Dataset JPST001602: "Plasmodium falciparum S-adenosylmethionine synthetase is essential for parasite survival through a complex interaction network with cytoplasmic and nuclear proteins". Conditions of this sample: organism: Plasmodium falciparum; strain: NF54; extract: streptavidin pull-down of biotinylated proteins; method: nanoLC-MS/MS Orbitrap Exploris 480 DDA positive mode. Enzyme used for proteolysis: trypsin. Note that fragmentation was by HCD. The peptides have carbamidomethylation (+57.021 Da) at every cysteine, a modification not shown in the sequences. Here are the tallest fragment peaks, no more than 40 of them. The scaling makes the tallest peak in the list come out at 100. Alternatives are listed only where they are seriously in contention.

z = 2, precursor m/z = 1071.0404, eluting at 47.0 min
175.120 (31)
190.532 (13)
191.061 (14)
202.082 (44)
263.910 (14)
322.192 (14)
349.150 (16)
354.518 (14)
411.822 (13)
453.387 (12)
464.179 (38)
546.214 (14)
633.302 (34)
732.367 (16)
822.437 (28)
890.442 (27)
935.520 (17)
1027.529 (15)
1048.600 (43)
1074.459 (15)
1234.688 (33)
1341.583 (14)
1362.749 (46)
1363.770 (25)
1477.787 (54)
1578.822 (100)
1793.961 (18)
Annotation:
175.120	y1 +R
322.192	y2 +F
822.437	y6
935.520	y7 +L
1048.600	y8 +L
1234.688	y10 +SV
1362.749	y12 +GA
1477.787	y13 +N(deam)
1578.822	y14 +T
1027.529	y18++
202.082	b2 +SN
349.150	b3 +F
464.179	b4 +D
546.214	b5-NH3
What it could be:
#1 SNFDVTN(deam)GASVLLCNILFR (99%)
Modified residues: deamidation on N7
Elemental formula: C94H149N25O30S
Theoretical neutral mass: 2140.0623 Da
Matched intensity: 69%
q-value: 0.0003
Measured neutral mass: 2140.066 Da
Stretches of unproven order: G8-A9, S10-V11, C14-L17